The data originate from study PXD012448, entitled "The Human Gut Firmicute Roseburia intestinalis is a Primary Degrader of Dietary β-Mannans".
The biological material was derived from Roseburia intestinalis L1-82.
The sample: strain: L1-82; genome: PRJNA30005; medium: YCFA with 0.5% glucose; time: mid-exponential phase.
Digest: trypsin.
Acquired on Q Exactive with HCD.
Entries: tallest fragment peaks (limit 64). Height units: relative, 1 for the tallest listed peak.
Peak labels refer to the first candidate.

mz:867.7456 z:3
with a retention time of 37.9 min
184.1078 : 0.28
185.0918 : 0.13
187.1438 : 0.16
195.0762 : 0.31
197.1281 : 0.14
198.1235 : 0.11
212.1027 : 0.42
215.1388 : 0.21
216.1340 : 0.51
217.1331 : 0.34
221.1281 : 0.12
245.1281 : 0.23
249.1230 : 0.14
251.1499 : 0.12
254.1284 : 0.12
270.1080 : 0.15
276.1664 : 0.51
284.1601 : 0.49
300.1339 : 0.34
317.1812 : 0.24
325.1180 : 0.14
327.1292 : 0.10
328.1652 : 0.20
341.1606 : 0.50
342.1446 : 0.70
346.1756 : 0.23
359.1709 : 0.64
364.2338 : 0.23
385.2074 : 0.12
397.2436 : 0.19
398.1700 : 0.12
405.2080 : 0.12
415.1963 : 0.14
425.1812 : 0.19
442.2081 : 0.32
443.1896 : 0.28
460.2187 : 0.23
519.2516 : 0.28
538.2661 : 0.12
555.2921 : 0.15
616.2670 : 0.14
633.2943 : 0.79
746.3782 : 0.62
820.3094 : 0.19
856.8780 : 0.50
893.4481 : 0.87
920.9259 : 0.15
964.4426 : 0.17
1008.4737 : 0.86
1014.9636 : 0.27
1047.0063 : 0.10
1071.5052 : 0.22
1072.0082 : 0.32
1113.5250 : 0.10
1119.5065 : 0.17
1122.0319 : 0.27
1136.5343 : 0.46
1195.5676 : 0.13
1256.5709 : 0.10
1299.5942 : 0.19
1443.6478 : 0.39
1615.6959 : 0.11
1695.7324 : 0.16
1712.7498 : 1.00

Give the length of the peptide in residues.
Residue count: 23.

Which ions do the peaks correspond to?
276.1664 → y2
405.2080 → y3
519.2516 → y4
633.2943 → y5
746.3782 → y6
893.4481 → y7
1008.4737 → y8
1136.5343 → y9
1299.5942 → y10
1443.6478 → y12
1615.6959 → y14
1712.7498 → y15
856.8780 → y15 2+
920.9259 → y16 2+
964.4426 → y17 2+
1014.9636 → y18 2+
1071.5052 → y19 2+
1122.0319 → y20 2+
1195.5676 → y21 2+
212.1027 → b2
359.1709 → b3
460.2187 → b4
616.2670 → y5-NH3
1119.5065 → y9-NH3
1695.7324 → y15-NH3
1113.5250 → y20-NH3 2+
195.0762 → b2-NH3
341.1606 → b3-H2O
342.1446 → b3-NH3
442.2081 → b4-H2O
443.1896 → b4-NH3
555.2921 → b5-H2O
184.1078 → a2
187.1438 → TL-CO internal
197.1281 → TL-H2O internal
198.1235 → SK-H2O internal
215.1388 → TL internal
216.1340 → SK internal
217.1331 → PF-CO internal
221.1281 → FT-CO internal
245.1281 → PF internal
249.1230 → FT internal
270.1080 → PGD internal
317.1812 → TSK internal
327.1292 → PGDG internal
328.1652 → PFT-H2O internal
346.1756 → PFT internal
1072.0082 → y19 2+ M+1

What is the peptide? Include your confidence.
NPFTLTSKPGDGSYQDFLNNETR
Assignment confidence: 99%

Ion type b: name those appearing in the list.
b2, b3 and b4.

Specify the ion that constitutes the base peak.
m/z 1712.7498 is labelled y15, which refers to the last 15 residues (PGDGSYQDFLNNETR), charge 1+.

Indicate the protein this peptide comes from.
Pyruvate:ferredoxin oxidoreductase (nifJ, C7GD83), residues 1121 to 1143.

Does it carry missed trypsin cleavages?
Missed cleavages: none.